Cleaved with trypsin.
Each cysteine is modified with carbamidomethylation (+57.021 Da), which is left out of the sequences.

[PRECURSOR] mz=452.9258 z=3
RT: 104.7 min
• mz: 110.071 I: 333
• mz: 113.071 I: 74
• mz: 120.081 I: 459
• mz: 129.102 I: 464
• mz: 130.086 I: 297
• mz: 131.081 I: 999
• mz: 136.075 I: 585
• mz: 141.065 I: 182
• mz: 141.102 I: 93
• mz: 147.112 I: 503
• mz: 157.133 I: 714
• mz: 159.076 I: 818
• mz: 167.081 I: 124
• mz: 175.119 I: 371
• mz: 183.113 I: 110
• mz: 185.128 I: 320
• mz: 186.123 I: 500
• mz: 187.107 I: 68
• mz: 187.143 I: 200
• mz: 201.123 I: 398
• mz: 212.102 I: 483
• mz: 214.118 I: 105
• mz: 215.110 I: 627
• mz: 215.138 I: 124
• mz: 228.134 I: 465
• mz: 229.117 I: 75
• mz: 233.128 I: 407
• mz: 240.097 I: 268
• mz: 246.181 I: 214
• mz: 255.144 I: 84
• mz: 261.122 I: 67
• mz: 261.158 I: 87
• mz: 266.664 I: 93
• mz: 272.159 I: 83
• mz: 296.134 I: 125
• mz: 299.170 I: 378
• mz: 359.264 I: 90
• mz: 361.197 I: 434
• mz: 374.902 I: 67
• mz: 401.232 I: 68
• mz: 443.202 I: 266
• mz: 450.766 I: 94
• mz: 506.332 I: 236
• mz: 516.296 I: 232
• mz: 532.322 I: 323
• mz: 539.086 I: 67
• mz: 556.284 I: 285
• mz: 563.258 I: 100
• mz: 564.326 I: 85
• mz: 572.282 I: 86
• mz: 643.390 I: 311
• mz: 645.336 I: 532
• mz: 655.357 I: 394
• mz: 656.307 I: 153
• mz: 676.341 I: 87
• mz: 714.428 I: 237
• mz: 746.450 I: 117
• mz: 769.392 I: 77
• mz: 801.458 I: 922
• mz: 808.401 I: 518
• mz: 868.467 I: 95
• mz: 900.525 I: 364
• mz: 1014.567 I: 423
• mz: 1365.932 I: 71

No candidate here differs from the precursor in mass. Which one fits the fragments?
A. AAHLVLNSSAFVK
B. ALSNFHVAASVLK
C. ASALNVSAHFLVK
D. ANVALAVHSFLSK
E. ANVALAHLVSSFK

C = ASALNVSAHFLVK. The b and y ions that match come to 2 for A, 5 for B, 13 for C, 1 for D and 1 for E.

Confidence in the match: almost certain, 99%
Peaks accounted for:
ion	m/z
y1 +K	147.112
y2 +V	246.181
y3 +L	359.264
y4 +F	506.332
y5 +H	643.390
y6 +A	714.428
y7 +S	801.458
y7^2+	401.232
y8 +V	900.525
y8^2+	450.766
y9 +N	1014.567
y10^2+ +L	564.326
b2 +AS	159.076
y1-H2O	129.102
y1-NH3	130.086
b2-H2O	141.065
b3-H2O	212.102
a2	131.081
int. SAL	272.159
int. SAH	296.134
int. ALN	299.170
int. SAHF	443.202
immonium H	110.071
immonium F	120.081